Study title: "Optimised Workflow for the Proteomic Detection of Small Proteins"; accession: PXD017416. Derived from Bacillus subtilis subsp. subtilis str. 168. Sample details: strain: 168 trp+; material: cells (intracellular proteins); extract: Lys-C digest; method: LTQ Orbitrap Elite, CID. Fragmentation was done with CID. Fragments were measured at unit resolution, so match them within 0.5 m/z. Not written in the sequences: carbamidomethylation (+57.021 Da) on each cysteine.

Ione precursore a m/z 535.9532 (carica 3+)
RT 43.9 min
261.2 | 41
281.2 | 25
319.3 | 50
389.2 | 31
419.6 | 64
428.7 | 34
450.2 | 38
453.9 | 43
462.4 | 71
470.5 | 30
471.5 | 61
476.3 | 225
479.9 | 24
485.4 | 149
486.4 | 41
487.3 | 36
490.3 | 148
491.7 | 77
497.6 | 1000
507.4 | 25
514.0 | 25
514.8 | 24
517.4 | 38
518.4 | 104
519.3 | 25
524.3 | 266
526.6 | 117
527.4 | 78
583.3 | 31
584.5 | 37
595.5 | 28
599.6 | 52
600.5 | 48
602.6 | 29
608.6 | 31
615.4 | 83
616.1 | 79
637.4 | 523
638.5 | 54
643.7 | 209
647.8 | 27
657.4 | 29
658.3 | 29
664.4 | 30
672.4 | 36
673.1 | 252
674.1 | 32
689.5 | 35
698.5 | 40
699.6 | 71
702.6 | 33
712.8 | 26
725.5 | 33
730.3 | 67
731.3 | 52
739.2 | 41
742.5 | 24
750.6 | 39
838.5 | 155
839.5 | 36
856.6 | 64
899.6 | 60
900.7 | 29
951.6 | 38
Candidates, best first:
- EVRIDENIFTLEK, near certain
Monoisotopic mass: 1604.8410 Da
Precursor error: -2.0 ppm
Intensity explained: 45%
Cleavages seen: 5 of 12
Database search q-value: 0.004
Protein match: Uncharacterized protein YtmB (ytmB, O34365)
Species: Bacillus subtilis
Order taken from the database: E1-D5, T10-K13
Identified fragments:
261.2 | 41 (?)
281.2 | 25 (?)
319.3 | 50 (?)
389.2 | 31 (?)
419.6 | 64 (?)
428.7 | 34 (?)
450.2 | 38 (?)
453.9 | 43 (?)
462.4 | 71 (?)
470.5 | 30 (?)
471.5 | 61 (?)
476.3 | 225 (b8-H2O 2+)
479.9 | 24 (?)
485.4 | 149 (b8 2+)
486.4 | 41 (?)
487.3 | 36 (?)
490.3 | 148 (y4)
491.7 | 77 (?)
497.6 | 1000 (y8 2+)
507.4 | 25 (?)
514.0 | 25 (?)
514.8 | 24 (?)
517.4 | 38 (?)
518.4 | 104 (?)
519.3 | 25 (?)
524.3 | 266 (?)
526.6 | 117 (?)
527.4 | 78 (?)
583.3 | 31 (?)
584.5 | 37 (?)
595.5 | 28 (?)
599.6 | 52 (?)
600.5 | 48 (?)
602.6 | 29 (?)
608.6 | 31 (?)
615.4 | 83 (?)
616.1 | 79 (?)
637.4 | 523 (y5)
638.5 | 54 (y5 isotope)
643.7 | 209 (?)
647.8 | 27 (?)
657.4 | 29 (?)
658.3 | 29 (?)
664.4 | 30 (?)
672.4 | 36 (?)
673.1 | 252 (?)
674.1 | 32 (?)
689.5 | 35 (?)
698.5 | 40 (?)
699.6 | 71 (?)
702.6 | 33 (?)
712.8 | 26 (?)
725.5 | 33 (?)
730.3 | 67 (?)
731.3 | 52 (?)
739.2 | 41 (?)
742.5 | 24 (b6)
750.6 | 39 (y6)
838.5 | 155 (b7-H2O)
839.5 | 36 (b7-H2O isotope)
856.6 | 64 (b7)
899.6 | 60 (?)
900.7 | 29 (?)
951.6 | 38 (?)